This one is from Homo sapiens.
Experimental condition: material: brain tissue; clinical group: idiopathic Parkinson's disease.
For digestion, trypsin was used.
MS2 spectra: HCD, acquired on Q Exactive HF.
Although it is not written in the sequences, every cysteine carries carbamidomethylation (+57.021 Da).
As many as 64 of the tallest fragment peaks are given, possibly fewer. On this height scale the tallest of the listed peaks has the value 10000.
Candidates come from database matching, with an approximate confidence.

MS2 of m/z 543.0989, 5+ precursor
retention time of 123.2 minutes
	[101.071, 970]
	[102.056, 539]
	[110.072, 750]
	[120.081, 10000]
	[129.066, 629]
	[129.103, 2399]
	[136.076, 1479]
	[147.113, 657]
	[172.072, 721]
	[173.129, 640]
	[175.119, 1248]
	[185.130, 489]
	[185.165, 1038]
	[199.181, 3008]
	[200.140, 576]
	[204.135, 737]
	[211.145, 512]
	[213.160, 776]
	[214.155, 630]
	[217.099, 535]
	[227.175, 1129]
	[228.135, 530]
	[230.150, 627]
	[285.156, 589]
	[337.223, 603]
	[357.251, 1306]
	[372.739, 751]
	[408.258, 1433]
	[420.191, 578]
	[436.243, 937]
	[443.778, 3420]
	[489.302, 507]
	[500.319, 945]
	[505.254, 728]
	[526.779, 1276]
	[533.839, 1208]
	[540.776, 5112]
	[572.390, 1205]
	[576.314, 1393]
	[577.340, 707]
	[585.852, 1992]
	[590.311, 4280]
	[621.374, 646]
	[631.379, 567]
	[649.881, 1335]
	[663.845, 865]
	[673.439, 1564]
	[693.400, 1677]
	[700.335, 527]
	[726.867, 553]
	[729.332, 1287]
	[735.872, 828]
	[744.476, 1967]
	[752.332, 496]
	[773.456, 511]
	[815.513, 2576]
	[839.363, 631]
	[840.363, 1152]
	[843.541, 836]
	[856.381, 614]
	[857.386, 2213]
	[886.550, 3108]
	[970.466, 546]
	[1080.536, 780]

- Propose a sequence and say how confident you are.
  - TKEQASHLGGAVFSGAGNIAAATGLVKR, 99%

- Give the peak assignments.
  imm. Q: 101.071
imm. E: 102.056
imm. H: 110.072
imm. F: 120.081
int(GA): 129.066
int(GN): 172.072
y1: 175.119
int(IA): 185.130
int(LV-CO): 185.165
int(NI-CO): 200.140
int(LV): 213.160
int(NI): 228.135
b2: 230.150
int(GNI): 285.156
y6++: 337.223
y7++: 372.739
y8++: 408.258
y9++: 443.778
y10++: 500.319
b10++: 505.254
b11++: 540.776
y5: 572.390
y12-NH3++: 577.340
y12++: 585.852
b12++: 590.311
y13++: 621.374
y14++: 649.881
b13++: 663.845
y6: 673.439
y15++: 693.400
b15-H2O++: 726.867
b15++: 735.872
y7: 744.476
y8: 815.513
y9: 886.550
b11: 1080.536

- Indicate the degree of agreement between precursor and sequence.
  Against the calculated m/z of 543.0976, the error is +2.5 ppm.

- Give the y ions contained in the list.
  y1, y5, y6, y7, y8, y9, y10, y12, y13, y14 and y15.

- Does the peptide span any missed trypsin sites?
  Yes: after K2 and K27 (2 in all).